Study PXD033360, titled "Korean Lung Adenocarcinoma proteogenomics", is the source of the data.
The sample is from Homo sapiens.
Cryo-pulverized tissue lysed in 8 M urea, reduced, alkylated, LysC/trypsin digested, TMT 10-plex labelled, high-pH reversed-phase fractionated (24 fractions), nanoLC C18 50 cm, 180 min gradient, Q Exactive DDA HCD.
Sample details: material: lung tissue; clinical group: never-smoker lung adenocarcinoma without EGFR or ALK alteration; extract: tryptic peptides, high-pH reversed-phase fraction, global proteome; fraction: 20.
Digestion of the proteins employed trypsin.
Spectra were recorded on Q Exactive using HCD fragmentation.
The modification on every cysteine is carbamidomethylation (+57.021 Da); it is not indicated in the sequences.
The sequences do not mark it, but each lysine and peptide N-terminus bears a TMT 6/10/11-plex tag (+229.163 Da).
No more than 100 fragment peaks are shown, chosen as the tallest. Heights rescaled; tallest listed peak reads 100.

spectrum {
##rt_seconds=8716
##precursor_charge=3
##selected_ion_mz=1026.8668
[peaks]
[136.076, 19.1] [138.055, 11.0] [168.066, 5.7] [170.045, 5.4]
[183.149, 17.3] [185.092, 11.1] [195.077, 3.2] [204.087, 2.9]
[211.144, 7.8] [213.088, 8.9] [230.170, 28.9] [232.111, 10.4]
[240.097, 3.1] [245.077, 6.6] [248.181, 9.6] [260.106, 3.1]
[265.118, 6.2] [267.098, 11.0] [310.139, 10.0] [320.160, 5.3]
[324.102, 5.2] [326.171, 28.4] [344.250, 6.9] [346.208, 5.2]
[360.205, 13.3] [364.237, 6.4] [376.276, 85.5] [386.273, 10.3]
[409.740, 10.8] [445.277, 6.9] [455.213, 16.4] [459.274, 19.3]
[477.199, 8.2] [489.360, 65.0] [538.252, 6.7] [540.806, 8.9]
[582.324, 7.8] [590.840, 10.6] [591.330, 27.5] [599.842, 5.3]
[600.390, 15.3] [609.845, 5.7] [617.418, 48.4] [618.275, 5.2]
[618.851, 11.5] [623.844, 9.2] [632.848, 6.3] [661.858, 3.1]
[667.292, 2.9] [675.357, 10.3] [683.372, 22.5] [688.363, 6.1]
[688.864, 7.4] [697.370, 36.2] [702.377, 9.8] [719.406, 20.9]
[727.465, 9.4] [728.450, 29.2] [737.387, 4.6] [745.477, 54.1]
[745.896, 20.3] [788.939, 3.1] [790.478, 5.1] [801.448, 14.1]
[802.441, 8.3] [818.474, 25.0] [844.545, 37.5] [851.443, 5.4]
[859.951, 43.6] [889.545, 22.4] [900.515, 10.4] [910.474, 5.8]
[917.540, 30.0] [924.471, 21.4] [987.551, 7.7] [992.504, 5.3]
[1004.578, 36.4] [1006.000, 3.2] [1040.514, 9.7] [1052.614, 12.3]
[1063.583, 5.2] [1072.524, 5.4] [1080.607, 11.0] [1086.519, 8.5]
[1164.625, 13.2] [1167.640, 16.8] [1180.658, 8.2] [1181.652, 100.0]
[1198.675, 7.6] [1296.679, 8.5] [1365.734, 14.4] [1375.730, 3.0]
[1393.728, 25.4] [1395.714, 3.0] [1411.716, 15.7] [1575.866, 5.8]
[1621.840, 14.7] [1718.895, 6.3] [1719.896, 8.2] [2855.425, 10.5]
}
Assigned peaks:
376.28: y1
489.36: y2
745.48: y4
617.42: y3
844.55: y5
1004.58: y6
917.54: b6
728.45: y4-NH3
230.17: tag ion
326.17: internal PID
1393.73: b10-CH4SO
818.47: b5
889.55: a6
719.41: b4
459.27: b6^2+
136.08: imm. Y
183.15: internal PI-CO
1167.64: y7
455.21: internal EPID
1411.72: y9
600.39: y3-NH3
1621.84: y11
801.45: b5-NH3
360.21: b4^2+
1052.61: a7
1080.61: b7
409.74: b5^2+
232.11: internal CV-CO
900.52: b6-NH3
386.27: b1
702.38: b4-NH3
727.47: y4-H2O
540.81: b7^2+
1296.68: y8
1719.90: b13-CH4SO isotope
211.14: internal PI
987.55: y6-NH3
245.08: internal DE
1718.90: b13-CH4SO
1072.52: y15-H2O^2+
618.28: internal PIDEY
324.10: internal YC
1063.58: b7-NH3
790.48: a5
260.11: internal CV
Suggested sequence: RGFEVVYM[Oxidation]TEPIDEYCVQQLK [about even] or RGFEVVYTM[Oxidation]EPIDEYCVQQLK [about even]
Neutral mass: 3077.579 Da